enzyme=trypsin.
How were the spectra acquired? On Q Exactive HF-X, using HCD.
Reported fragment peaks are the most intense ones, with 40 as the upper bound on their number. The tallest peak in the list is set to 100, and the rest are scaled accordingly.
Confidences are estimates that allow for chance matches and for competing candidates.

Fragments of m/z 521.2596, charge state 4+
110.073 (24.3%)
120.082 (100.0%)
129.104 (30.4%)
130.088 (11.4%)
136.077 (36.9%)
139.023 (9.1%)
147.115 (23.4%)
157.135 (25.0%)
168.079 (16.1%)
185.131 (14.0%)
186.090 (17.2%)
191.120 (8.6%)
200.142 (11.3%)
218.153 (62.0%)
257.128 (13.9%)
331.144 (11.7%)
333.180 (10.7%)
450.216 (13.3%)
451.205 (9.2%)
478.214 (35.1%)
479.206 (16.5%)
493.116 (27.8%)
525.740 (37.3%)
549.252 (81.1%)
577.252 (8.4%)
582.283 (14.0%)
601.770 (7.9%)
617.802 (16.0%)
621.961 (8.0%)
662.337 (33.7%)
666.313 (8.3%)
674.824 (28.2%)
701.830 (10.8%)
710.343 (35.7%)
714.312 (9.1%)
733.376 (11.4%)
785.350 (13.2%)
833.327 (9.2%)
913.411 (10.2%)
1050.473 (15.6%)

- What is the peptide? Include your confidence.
  [Gln->pyro-Glu]-QGYFALANAIHQAHEDDAK (prob. 90%)

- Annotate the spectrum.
  147.115 -> y1; 218.153 -> y2; 333.180 -> y3; 577.252 -> y5; 714.312 -> y6; 785.350 -> y7; 913.411 -> y8; 1050.473 -> y9; 525.740 -> y9^2; 582.283 -> y10^2; 617.802 -> y11^2; 674.824 -> y12^2; 450.216 -> y12^3; 710.343 -> y13^2; 129.104 -> y1-18; 130.088 -> y1-17; 200.142 -> y2-18; 666.313 -> y12-17^2; 701.830 -> y13-17^2; 157.135 -> AL-28 internal; 185.131 -> AL internal; 186.090 -> AN internal; 257.128 -> ANA internal; 110.073 -> immonium H; 120.082 -> immonium F; 136.077 -> immonium Y

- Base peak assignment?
  The m/z 120.082 peak is immonium F, meaning the immonium ion of phenylalanine.

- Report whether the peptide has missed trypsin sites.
  No site was missed.

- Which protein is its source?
  Universal stress protein (KII88_02710, A0AB35FY81, Leuconostoc gelidum), residues 25 to 43 (not unique: other genes encoding it, 1).

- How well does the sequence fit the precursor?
  By calculation the m/z is 521.2473, which means an error of +23.5 ppm.